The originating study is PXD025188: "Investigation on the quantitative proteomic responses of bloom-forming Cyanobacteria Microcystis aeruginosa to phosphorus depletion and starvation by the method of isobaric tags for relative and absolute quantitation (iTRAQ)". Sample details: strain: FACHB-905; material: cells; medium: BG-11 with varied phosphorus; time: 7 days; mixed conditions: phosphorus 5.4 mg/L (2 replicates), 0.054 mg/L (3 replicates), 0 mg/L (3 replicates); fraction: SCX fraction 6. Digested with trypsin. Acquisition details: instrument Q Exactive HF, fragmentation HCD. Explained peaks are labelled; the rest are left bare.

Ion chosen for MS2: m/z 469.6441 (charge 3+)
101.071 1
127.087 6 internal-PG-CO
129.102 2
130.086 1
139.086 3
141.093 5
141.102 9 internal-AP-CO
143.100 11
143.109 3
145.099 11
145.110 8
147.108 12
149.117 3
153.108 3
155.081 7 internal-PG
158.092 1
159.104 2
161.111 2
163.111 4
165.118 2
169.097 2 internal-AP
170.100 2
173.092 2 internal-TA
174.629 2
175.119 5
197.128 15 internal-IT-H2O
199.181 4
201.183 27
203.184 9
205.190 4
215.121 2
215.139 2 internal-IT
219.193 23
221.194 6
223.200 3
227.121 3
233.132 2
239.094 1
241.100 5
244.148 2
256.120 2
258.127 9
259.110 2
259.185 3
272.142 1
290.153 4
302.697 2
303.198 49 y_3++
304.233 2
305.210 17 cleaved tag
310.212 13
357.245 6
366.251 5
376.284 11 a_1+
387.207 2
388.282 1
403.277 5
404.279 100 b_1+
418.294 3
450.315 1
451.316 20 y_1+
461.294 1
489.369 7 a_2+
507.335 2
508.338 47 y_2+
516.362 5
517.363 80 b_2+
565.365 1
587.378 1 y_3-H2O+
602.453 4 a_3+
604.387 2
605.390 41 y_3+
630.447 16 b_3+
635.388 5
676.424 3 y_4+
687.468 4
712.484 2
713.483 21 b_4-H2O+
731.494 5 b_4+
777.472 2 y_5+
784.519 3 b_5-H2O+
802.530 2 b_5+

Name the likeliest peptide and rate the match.
[iTRAQ8plex]-VLITAPGK[iTRAQ8plex]
Conf.: secure

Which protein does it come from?
Glyceraldehyde-3-phosphate dehydrogenase (MAE_25030, B0JHH3), residues 118 to 125.

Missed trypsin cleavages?
Zero missed sites.